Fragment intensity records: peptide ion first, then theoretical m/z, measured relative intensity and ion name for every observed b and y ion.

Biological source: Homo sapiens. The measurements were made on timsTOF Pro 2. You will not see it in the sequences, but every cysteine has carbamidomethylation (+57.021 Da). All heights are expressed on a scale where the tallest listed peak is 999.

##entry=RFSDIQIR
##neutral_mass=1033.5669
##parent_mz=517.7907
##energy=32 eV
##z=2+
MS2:
[391.209,360] <b3>,
[416.262,440] <y3>,
[506.236,999] <b4>,
[529.346,519] <y4>,
[619.320,330] <b5>,
[644.373,125] <y5>,
[731.405,699] <y6>,
[747.378,460] <b6>,
[860.462,260] <b7>,
[878.473,769] <y7>
//

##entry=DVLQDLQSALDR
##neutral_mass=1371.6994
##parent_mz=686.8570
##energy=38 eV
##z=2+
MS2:
[215.103,166] <b2>,
[290.146,189] <y2>,
[328.187,391] <b3>,
[403.230,205] <y3>,
[456.245,173] <b4>,
[474.267,362] <y4>,
[561.299,310] <y5>,
[571.272,259] <b5>,
[684.356,194] <b6>,
[689.358,607] <y6>,
[802.442,371] <y7>,
[812.415,54] <b7>,
[899.447,103] <b8>,
[917.469,999] <y8>,
[1045.527,410] <y9>,
[1158.611,214] <y10>
//

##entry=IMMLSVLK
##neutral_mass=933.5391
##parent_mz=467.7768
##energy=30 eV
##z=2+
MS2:
[245.132,350] <b2>,
[260.197,379] <y2>,
[359.265,252] <y3>,
[446.297,508] <y4>,
[559.381,228] <y5>,
[690.422,452] <y6>,
[821.462,999] <y7>
//

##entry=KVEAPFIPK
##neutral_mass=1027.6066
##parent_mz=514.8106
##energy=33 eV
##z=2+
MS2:
[228.171,327] <b2>,
[244.166,415] <y2>,
[357.250,118] <y3>,
[428.250,999] <b4>,
[601.371,408] <y5>,
[672.372,341] <b6>,
[672.408,298] <y6>,
[785.456,349] <b7>,
[801.451,268] <y7>,
[900.519,213] <y8>
//

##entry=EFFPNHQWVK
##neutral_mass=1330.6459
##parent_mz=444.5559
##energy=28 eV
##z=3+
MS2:
[424.187,642] <b3>,
[454.741,719] <y7^2>,
[521.239,494] <b4>,
[528.275,714] <y8^2>,
[560.319,422] <y4>,
[697.378,999] <y5>,
[811.421,202] <y6>,
[908.474,232] <y7>
//

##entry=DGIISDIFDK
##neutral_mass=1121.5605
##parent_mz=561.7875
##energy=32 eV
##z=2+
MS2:
[286.140,328] <b3>,
[399.224,237] <b4>,
[409.208,288] <y3>,
[522.292,205] <y4>,
[637.319,557] <y5>,
[724.351,999] <y6>,
[837.435,592] <y7>,
[861.435,36] <b8>,
[950.519,253] <y8>
//

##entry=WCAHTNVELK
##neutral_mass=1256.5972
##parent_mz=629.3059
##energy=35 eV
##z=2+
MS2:
[260.197,686] <y2>,
[347.117,703] <b2>,
[389.239,982] <y3>,
[488.308,999] <y4>,
[602.351,347] <y5>,
[656.261,449] <b5>,
[703.398,686] <y6>,
[770.304,517] <b6>,
[840.457,313] <y7>,
[869.372,991] <b7>,
[911.495,838] <y8>,
[998.415,449] <b8>,
[1071.525,601] <y9>,
[1111.499,220] <b9>
//

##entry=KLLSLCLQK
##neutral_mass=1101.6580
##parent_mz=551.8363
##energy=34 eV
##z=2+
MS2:
[355.270,298] <b3>,
[388.255,673] <y3>,
[442.302,420] <b4>,
[548.286,386] <y4>,
[555.386,315] <b5>,
[661.370,491] <y5>,
[715.417,508] <b6>,
[748.402,657] <y6>,
[828.501,287] <b7>,
[861.486,999] <y7>,
[956.560,193] <b8>,
[974.570,866] <y8>
//

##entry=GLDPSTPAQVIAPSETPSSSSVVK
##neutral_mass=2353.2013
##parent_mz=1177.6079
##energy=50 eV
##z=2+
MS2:
[383.193,504] <b4>,
[571.272,765] <b6>,
[790.430,711] <y8>,
[891.478,522] <y9>,
[966.489,684] <b10>,
[1079.573,360] <b11>,
[1107.553,999] <y11>,
[1150.610,693] <b12>,
[1204.606,981] <y12>,
[1275.643,504] <y13>,
[1388.727,621] <y14>
//

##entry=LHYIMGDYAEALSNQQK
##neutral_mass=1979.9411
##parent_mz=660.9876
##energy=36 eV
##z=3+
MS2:
[403.230,324] <y3>,
[414.214,663] <b3>,
[415.697,667] <b7^2>,
[497.229,351] <b8^2>,
[517.273,226] <y4>,
[527.298,394] <b4>,
[532.747,550] <b9^2>,
[576.288,293] <y10^2>,
[604.305,999] <y5>,
[658.338,250] <b5>,
[689.329,308] <b12^2>,
[715.360,386] <b6>,
[717.389,258] <y6>,
[732.845,429] <b13^2>,
[788.426,390] <y7>,
[830.387,328] <b7>,
[917.469,398] <y8>,
[988.506,199] <y9>,
[993.450,254] <b8>,
[1064.487,152] <b9>,
[1193.530,86] <b10>
//